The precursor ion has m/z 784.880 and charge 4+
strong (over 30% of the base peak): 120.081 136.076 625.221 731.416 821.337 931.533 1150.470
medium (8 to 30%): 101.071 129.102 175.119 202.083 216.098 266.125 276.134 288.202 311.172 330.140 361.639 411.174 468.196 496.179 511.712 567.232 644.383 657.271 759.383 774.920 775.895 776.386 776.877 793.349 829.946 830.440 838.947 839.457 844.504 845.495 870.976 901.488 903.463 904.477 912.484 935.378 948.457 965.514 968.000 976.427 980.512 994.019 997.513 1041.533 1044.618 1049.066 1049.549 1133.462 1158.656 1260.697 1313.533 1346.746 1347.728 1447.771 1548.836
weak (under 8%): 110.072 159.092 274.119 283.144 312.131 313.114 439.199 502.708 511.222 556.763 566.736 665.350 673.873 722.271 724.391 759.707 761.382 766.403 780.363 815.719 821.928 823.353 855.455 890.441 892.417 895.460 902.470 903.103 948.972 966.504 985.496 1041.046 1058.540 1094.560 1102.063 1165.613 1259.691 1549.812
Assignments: y2 288.202, y12 1346.746, y12^2+ 673.873, y14 1548.836, y14^2+ 774.920, y15^2+ 838.947, y16^2+ 912.484, y17^2+ 994.019, b2 266.125, b4 496.179, b5 625.221, b5^2+ 313.114, b6 722.271, b6^2+ 361.639, b7 821.337, b7^2+ 411.174, b8 935.378, b8^2+ 468.196, b9^2+ 511.712, b10 1150.470, b11 1313.533, b11^2+ 657.271, y15-18^2+ 829.946, y15-17^2+ 830.440, y17-17^2+ 985.496, y18-18^2+ 1049.066, y18-17^2+ 1049.549, b9-18^2+ 502.708, b10-17 1133.462, b10-18^2+ 566.736, b10-17^2+ 567.232, a7 793.349, NS internal 202.083, SQ internal 216.098, FQ internal 276.134, PVN internal 311.172, NSQ-18 internal 312.131, NSQ internal 330.140, QYF internal 439.199, imm Q 101.071, imm H 110.072, imm F 120.081, imm Y 136.076
Potential peptides: {"HQDDEPVNSQYFQTTSTNLSLSN[Deamidated]KIRI": "45%", "HQDDEPVNSQYFQTTSTN[Deamidated]LSLSNKIRI": "45%"}
Localization is not certain.
Protein: RPA-related protein RADX (RADX, Q6NSI4); Residues: 601-627; Species: Homo sapiens; Precursor neutral mass: 3135.491 Da

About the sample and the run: The biological source of the sample is Homo sapiens. Sample conditions: extract: K-GG peptide immunoprecipitation; dose: 5 mg protein input. Fragmentation mode: HCD.